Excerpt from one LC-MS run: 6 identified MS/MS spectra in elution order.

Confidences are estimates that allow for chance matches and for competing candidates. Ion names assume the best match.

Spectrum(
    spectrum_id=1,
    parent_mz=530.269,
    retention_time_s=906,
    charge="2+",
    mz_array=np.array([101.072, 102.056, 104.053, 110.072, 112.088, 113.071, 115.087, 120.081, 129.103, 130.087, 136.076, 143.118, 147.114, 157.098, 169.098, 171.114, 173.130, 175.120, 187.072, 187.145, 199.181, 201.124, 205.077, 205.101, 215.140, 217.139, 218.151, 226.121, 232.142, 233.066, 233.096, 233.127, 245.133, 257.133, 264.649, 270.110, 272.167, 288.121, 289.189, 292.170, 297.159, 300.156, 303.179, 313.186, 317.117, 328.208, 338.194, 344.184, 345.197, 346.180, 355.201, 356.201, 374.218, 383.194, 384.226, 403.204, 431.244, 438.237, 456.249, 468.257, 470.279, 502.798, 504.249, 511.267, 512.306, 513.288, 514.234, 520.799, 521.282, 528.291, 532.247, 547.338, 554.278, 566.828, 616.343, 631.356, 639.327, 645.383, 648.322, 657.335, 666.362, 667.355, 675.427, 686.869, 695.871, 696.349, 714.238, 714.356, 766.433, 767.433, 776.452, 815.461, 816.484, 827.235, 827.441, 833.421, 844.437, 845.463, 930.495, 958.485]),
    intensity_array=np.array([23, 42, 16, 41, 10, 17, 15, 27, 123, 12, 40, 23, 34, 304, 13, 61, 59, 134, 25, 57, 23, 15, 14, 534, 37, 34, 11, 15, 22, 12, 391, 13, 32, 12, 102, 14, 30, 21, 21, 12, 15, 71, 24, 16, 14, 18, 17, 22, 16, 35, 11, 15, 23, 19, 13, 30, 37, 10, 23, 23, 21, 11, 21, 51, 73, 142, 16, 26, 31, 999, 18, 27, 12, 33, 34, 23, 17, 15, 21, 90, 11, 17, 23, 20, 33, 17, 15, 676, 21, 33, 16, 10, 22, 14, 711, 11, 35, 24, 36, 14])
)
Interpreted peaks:
mz,ion
175.120,y1 +R
232.142,y2 +G
303.179,y3 +A
374.218,y4 +A
528.291,y6 +PG
264.649,y6²⁺
657.335,y7 +E
714.356,y8 +G
827.441,y9 +L
958.485,y10 +M
233.096,b2 +TM
346.180,b3 +L
403.204,b4 +G
532.247,b5 +E
511.267,y6-NH3
639.327,y7-H2O
696.349,y8-H2O
514.234,b5-H2O
205.101,a2
504.249,a5
143.118,internal-LG-CO
171.114,internal-LG
187.072,internal-GE
217.139,internal-ML-CO
226.121,internal-PGA
245.133,internal-ML
297.159,internal-PGAA
300.156,internal-LGE
102.056,immonium E
104.053,immonium M
112.088,immonium R-NH3
Putative peptide: TMLGEPGAAGR - secure
Elemental formula: C43H74N14O15S
From protein: Lipid-A-disaccharide synthase (lpxB, Q72CC2)
Order taken from the database: P6-G7

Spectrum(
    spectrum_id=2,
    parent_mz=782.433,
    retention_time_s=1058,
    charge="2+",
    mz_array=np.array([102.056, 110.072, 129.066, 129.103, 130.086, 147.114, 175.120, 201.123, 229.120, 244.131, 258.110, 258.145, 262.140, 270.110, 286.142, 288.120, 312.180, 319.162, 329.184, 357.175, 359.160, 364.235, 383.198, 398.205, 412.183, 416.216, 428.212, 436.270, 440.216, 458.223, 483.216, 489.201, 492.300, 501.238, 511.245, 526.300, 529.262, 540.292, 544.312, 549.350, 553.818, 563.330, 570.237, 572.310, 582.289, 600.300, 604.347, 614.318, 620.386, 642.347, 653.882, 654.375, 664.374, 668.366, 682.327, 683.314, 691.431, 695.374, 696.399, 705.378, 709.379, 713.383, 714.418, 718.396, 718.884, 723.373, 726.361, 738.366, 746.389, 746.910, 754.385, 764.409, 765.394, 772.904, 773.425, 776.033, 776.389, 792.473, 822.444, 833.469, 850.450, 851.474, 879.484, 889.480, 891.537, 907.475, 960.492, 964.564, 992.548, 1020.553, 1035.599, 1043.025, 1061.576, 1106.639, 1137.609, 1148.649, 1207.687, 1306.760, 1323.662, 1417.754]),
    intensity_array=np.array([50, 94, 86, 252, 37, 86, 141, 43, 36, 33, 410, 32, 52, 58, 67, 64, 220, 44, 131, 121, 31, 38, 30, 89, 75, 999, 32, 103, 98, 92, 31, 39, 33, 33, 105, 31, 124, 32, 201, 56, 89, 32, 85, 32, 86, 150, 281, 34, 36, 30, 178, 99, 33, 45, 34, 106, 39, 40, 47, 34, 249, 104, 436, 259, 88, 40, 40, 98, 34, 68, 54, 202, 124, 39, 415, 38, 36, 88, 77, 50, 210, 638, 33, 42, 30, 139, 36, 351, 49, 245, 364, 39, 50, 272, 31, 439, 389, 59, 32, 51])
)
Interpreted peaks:
mz,ion
147.114,y1 +K
262.140,y2 +D
319.162,y3 +G
416.216,y4 +P
544.312,y5 +K
714.418,y7 +GL
851.474,y8 +H
964.564,y9 +L
1035.599,y10 +A
1106.639,y11 +A
553.818,y11²⁺
1207.687,y12 +T
604.347,y12²⁺
1306.760,y13 +V
653.882,y13²⁺
718.396,y14²⁺ +E
746.910,y15²⁺ +G
129.066,b2 +AG
258.110,b3 +E
357.175,b4 +V
458.223,b5 +T
529.262,b6 +A
600.300,b7 +A
713.383,b8 +L
850.450,b9 +H
907.475,b10 +G
1020.553,b11 +L
1148.649,b12 +K
1417.754,b15 +PGD
709.379,b15²⁺
129.103,y1-H2O
130.086,y1-NH3
244.131,y2-H2O
398.205,y4-H2O
526.300,y5-H2O
696.399,y7-H2O
833.469,y8-H2O
440.216,b5-H2O
511.245,b6-H2O
582.289,b7-H2O
695.374,b8-H2O
329.184,a4
572.310,a7
773.425,parent-H2O²⁺
201.123,internal-VT
229.120,internal-EV
270.110,internal-PGD
286.142,internal-GEV
436.270,internal-HGLK
102.056,immonium E
110.072,immonium H
Putative peptide: AGEVTAALHGLKPGDK - secure
Elemental formula: C68H114N20O22
From protein: Hydrogenase, putative (DVU_2399, Q729F2)
Order taken from the database: none

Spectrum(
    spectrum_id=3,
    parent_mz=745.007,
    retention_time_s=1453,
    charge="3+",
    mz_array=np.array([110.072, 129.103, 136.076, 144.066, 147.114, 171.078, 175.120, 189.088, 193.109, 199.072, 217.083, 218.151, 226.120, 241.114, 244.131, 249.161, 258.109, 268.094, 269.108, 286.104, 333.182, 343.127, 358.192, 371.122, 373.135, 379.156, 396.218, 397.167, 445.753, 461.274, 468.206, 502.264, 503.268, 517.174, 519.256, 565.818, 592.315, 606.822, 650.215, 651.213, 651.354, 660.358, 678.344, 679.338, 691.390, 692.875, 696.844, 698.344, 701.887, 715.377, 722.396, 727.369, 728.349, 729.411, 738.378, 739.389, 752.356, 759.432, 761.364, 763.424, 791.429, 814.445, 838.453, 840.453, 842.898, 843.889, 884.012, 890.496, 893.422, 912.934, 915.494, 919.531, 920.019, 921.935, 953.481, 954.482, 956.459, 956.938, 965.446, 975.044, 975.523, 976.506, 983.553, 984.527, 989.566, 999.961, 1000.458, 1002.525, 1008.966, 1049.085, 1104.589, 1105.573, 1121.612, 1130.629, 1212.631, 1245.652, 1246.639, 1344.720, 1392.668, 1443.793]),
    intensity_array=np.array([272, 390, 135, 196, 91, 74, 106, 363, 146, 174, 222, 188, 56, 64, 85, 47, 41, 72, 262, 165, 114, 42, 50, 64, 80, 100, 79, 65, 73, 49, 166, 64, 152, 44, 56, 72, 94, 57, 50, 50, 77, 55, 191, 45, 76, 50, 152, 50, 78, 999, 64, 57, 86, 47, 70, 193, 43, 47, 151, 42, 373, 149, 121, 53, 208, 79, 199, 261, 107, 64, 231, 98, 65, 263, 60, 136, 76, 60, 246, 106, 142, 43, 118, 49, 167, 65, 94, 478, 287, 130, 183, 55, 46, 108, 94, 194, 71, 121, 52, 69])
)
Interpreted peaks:
mz,ion
147.114,y1 +K
218.151,y2 +A
333.182,y3 +D
461.274,y4 +K
592.315,y5 +M
691.390,y6 +V
838.453,y7 +F
1392.668,y11
696.844,y11²⁺
761.364,y12²⁺ +E
842.898,y13²⁺ +Y
893.422,y14²⁺ +T
921.935,y15²⁺ +G
965.446,y16²⁺ +S
1008.966,y17²⁺ +S
217.083,b2 +DT
129.103,y1-H2O
752.356,y12-H2O²⁺
912.934,y15-H2O²⁺
956.938,y16-NH3²⁺
999.961,y17-H2O²⁺
1000.458,y17-NH3²⁺
199.072,b2-H2O
286.104,b3-H2O
373.135,b4-H2O
189.088,a2
110.072,immonium H
136.076,immonium Y
Putative peptide: DTSSGTYESW(ox)QHFVMKDAK - secure
Elemental formula: C97H141N25O34S
From protein: Phosphate-binding protein (pstS, Q728X5)
Order taken from the database: D1-T2, S9-H12
Likely also present: HMQAPLIVVDKSTVPVGTADR/3 at m/z 745.41, with y1 175.120, b2 269.108, b3 397.167, b4 468.206, y5 519.256, b6 678.344, y7 715.377, b7 791.429, y8 814.445, b8 890.496, y9 915.494, b9 989.566, y10 1002.525, b10 1104.589, y11 1130.629, y12 1245.652, y13 1344.720, y14 1443.793

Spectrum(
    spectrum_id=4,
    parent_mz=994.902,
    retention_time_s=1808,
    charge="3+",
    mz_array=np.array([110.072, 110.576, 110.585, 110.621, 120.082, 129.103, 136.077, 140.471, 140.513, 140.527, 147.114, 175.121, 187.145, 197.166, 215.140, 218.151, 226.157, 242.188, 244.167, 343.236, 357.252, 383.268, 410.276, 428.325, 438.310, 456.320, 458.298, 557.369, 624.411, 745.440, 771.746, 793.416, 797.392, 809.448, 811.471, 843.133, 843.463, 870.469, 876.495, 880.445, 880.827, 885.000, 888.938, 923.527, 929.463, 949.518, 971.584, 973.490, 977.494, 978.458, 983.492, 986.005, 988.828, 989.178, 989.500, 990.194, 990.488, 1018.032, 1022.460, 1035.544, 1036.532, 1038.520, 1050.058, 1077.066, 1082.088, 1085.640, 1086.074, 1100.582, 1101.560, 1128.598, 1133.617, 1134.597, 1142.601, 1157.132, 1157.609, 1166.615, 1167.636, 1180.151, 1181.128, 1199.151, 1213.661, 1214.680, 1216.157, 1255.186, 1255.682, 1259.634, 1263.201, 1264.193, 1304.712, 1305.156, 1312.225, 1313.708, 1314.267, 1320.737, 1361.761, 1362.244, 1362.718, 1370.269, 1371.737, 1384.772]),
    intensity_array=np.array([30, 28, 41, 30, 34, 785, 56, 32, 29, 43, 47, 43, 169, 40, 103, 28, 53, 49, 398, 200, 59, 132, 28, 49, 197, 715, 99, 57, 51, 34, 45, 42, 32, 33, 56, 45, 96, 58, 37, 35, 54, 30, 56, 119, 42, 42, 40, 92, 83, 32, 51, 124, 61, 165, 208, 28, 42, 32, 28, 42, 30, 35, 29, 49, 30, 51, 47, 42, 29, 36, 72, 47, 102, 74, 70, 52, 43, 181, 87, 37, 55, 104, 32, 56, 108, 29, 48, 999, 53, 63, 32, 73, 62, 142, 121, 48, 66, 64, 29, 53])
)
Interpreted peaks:
mz,ion
147.114,y1 +K
244.167,y2 +P
357.252,y3 +L
458.298,y4 +T
557.369,y5 +V
971.584,y9
1085.640,y10 +N
1214.680,y11 +E
1361.761,y12 +F
745.440,y13²⁺ +K
1018.032,y19²⁺
1082.088,y20²⁺ +K
1180.151,y22²⁺ +PV
1264.193,y24²⁺ +PA
1320.737,y25²⁺ +L
880.827,y25³⁺
1384.772,y26²⁺ +K
923.527,y26³⁺
215.140,b2 +TI
343.236,b3 +K
456.320,b4 +L
624.411,b6 +PA
811.471,b16²⁺
885.000,b17²⁺ +F
949.518,b18²⁺ +E
1100.582,b21²⁺ +NGM
1157.132,b22²⁺ +L
1213.661,b23²⁺ +I
1263.201,b24²⁺ +V
1313.708,b25²⁺ +T
1370.269,b26²⁺ +L
129.103,y1-H2O
226.157,y2-H2O
383.268,y7-H2O²⁺
1255.186,y24-H2O²⁺
1255.682,y24-NH3²⁺
1312.225,y25-NH3²⁺
438.310,b4-H2O
876.495,b17-NH3²⁺
1304.712,b25-H2O²⁺
187.145,a2
428.325,a4
242.188,internal-IK
410.276,internal-KLPA
120.082,immonium F
Putative peptide: TIKLPAPVKEGNSSAKFENGMLIVTLPK - secure
Elemental formula: C135H228N34O39S
From protein: Heat shock protein Hsp20 (hsp20, Q6LZE5)
Order taken from the database: T1-I2, P5-A6, P7-V8, E10-A15, G20-M21

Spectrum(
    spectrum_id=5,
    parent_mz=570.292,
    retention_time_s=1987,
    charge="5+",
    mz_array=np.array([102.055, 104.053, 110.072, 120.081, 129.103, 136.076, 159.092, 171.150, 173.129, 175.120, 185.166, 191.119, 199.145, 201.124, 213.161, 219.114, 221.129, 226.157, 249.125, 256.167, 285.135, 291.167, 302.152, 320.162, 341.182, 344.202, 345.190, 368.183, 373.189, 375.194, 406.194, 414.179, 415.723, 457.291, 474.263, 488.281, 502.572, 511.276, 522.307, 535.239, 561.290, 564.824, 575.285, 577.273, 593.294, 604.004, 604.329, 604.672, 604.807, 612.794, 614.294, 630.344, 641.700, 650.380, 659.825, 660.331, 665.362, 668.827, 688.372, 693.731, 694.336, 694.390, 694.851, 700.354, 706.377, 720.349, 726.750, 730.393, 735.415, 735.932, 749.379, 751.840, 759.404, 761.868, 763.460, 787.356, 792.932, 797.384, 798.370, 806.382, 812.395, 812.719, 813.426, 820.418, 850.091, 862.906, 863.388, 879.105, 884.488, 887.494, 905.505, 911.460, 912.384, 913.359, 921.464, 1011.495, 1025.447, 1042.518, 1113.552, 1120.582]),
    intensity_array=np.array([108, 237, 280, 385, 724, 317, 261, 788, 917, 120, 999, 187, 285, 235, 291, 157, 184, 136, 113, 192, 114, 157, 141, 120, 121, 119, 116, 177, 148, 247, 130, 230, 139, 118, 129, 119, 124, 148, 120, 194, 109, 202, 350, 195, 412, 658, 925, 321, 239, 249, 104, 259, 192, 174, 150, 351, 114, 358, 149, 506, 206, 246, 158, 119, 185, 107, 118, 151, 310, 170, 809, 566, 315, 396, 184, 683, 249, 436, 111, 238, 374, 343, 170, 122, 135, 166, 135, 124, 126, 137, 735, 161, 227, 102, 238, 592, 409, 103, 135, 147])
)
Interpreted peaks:
mz,ion
700.354,y5
813.426,y6 +I
884.488,y7 +A
511.276,y8²⁺ +H
341.182,y8³⁺
668.827,y11²⁺ +EGE
761.868,y12²⁺ +W
797.384,y13²⁺ +A
862.906,y14²⁺ +M
1011.495,y17²⁺ +PTV
720.349,y18³⁺ +H
812.395,y20³⁺ +EF
850.091,y21³⁺ +L
879.105,y22³⁺ +S
213.161,b2 +VI
129.103,y1-H2O
659.825,y11-H2O²⁺
905.505,b8-H2O
185.166,a2
302.152,internal-VMA
414.179,internal-EFH
102.055,immonium E
104.053,immonium M
110.072,immonium H
120.081,immonium F
159.092,immonium W
Putative peptide: VISLEFHPTVMAWEGEHAIEHMRK - secure
Elemental formula: C128H195N35O35S2
From protein: cytochrome-c3 hydrogenase (hysB, Q72AS4)
Order taken from the database: V1-I2, E5-F6, P8-V10, E14-E16, E20-K24
Likely also present: VVGVIPKDPLMGAIKVGDLAER/4 at m/z 570.08, with y1 175.120, b2 199.145, b3 256.167, y6 660.331, y7 759.404, y8 887.494

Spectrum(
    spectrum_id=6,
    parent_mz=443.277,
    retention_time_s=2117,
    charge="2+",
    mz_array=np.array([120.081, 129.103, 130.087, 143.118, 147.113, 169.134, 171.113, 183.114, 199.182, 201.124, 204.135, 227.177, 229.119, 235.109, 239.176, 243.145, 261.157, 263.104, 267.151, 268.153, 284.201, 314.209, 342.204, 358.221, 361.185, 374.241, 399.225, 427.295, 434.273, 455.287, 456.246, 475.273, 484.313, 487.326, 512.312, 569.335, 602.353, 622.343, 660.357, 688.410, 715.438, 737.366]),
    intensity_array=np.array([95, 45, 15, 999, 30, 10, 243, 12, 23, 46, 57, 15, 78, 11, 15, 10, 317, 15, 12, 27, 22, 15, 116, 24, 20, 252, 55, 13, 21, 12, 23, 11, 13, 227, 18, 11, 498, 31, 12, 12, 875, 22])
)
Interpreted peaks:
mz,ion
147.113,y1 +K
204.135,y2 +G
261.157,y3 +G
374.241,y4 +I
487.326,y5 +I
602.353,y6 +D
715.438,y7 +L
358.221,y7²⁺
171.113,b2 +GI
284.201,b3 +L
399.225,b4 +D
512.312,b5 +I
129.103,y1-H2O
130.087,y1-NH3
243.145,y3-H2O
143.118,a2
484.313,a5
434.273,parent-H2O²⁺
199.182,internal-IL-CO
201.124,internal-LD-CO
227.177,internal-IL
229.119,internal-LD
342.204,internal-ILD
455.287,internal-ILDI
Putative peptide: GILDIIGGK - secure
Elemental formula: C40H72N10O12
From protein: inorganic diphosphatase (ppaC, Q6M0Q0)
Order taken from the database: G1-I2

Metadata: Species listed for the study: Nitratidesulfovibrio vulgaris str. Hildenborough and Methanococcus maripaludis S2. Experimental condition: material: whole cells; medium: CCMA medium, anaerobic, 37 °C; time: stationary phase. The proteins had been digested by trypsin. Spectra were acquired by HCD fragmentation; the instrument was Orbitrap Exploris 480.